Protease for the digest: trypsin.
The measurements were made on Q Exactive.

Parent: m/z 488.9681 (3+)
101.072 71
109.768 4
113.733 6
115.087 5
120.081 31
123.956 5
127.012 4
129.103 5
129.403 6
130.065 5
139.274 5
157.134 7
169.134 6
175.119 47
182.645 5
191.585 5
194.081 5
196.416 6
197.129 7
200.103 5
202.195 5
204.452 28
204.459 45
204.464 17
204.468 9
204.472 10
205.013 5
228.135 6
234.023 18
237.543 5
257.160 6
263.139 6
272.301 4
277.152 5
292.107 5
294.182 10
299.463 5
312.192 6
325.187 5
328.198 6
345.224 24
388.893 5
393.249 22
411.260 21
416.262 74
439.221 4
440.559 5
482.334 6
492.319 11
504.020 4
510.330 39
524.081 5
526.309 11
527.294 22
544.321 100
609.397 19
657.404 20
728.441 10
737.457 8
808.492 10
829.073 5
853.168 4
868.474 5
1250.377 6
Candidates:
1. VPITVVQALQAAVR, probability 0.99
Calculated monoisotopic mass: 1463.8824 Da | Error: +0.0 ppm | Matched intensity: 63% | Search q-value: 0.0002 | Order taken from the database: V1-P2, I3-T4, A12-V13
Matched peaks:
ion	m/z
imm. Q	101.072
a(2)	169.134
y(1)	175.119
b(2)	197.129
int. QA	200.103
int. VQ	228.135
y(2)-NH3	257.160
int. PIT-H2O	294.182
int. PIT	312.192
y(3)-NH3	328.198
y(3)	345.224
b(4)-H2O	393.249
b(4)	411.260
y(4)	416.262
a(5)	482.334
b(5)-H2O	492.319
b(5)	510.330
y(5)-NH3	527.294
y(5)	544.321
b(6)	609.397
y(6)	657.404
y(7)	728.441
b(7)	737.457
b(8)	808.492